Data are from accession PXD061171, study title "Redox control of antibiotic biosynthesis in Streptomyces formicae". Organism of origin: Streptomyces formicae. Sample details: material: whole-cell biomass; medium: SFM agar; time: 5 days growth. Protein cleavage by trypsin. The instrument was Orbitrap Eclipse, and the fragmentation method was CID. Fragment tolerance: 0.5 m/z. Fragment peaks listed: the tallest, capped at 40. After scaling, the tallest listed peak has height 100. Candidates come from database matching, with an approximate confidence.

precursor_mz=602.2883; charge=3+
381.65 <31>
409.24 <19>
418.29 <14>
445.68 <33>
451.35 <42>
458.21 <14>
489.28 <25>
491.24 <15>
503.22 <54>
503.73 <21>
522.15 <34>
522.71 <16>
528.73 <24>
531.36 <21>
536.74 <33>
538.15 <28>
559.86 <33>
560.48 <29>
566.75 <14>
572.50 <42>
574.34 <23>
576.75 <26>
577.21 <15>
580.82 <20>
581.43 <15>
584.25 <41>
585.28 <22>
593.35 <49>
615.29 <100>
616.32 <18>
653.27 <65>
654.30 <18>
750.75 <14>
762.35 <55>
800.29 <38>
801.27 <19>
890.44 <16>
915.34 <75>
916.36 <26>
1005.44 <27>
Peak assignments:
615.29 b2
915.34 y7
653.27 y5
762.35 b3
503.22 b5^2
800.29 y6
522.15 y8^2
538.15 y4
1005.44 b5
576.75 b6^2
916.36 y7 isotope
801.27 y6 isotope
409.24 y3
654.30 y5 isotope
616.32 b2 isotope
890.44 b4
458.21 y7^2
Suggested sequence: [TMTpro]-YFFQDFDEYAR
Probability: 99%
Molecular formula: C80[13C]7H114N16[15N]2O24; Error: +0.1 ppm; Bond coverage: 7 of 10; Observed mass: 1803.843 Da